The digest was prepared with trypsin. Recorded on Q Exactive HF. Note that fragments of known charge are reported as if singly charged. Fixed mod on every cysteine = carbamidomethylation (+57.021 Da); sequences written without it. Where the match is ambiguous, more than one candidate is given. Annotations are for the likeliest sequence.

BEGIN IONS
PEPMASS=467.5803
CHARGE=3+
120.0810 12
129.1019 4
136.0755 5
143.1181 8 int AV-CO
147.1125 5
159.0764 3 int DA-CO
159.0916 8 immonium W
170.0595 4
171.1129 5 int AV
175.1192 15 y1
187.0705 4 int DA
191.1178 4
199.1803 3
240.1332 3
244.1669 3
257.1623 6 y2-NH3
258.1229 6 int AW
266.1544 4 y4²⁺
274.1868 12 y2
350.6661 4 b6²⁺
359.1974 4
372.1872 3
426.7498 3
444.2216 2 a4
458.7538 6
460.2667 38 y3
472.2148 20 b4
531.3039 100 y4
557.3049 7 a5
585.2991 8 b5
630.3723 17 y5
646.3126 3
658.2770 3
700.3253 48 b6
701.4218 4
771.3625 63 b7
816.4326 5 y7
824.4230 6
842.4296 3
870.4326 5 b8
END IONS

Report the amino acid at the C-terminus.
Arginine (R)

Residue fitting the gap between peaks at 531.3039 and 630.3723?
The residue matching the gap of 99.0684 is valine (V), residue mass 99.0684.

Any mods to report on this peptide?
Modifications to report: none.

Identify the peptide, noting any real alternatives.
ARDEIDAVAWVR
How sure: confident, 99%